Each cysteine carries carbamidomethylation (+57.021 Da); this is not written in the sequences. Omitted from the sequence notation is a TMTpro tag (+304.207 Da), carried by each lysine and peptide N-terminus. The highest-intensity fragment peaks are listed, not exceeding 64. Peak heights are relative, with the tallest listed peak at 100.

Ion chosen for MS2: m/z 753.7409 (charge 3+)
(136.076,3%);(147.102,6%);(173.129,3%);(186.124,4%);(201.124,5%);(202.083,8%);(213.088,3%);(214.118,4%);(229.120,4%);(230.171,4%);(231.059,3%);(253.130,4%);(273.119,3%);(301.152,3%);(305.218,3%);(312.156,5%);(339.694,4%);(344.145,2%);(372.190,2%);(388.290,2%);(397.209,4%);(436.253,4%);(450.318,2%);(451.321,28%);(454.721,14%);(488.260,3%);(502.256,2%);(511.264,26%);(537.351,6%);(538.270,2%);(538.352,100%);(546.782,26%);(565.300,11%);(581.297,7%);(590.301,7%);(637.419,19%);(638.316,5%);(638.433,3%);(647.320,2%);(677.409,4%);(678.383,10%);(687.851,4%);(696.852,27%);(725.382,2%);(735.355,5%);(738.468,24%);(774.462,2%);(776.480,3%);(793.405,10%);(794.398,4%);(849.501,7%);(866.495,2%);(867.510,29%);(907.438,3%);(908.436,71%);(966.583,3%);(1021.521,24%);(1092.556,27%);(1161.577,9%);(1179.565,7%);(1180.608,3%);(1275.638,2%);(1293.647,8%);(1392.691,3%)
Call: MEIDDLASNVETVSK
Conf.: firm, 99%
Modifications: only the fixed ones
Formula: C84[13C]14H165N19[15N]4O34S
Protein match: Myosin-2 (MYH2, Q9UKX2)
Position in protein: 1232-1246
Taxon: Homo sapiens
What each peak is:
int. TV-CO 173.129
int. NV-CO 186.124
int. TV 201.124
int. SN 202.083
int. NV 214.118
int. ID 229.120
int. DD 231.059
int. ASN 273.119
int. SNV 301.152
tag ion 305.218
int. IDD 344.145
int. ASNV 372.190
b1 436.253
y1 451.321
y2 538.352
b2 565.300
y3 637.419
y3 M+1 638.433
b3 678.383
y4 738.468
b4 793.405
b4 M+1 794.398
y5-H2O 849.501
y5 867.510
b5 908.436
y6 966.583
b6 1021.521
b7 1092.556
b8-H2O 1161.577
b9 1293.647
b10 1392.691

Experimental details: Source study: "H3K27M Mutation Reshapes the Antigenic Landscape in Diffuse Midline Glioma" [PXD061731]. This one is from Homo sapiens. Protease: trypsin. Acquired on Orbitrap Exploris 480 with HCD.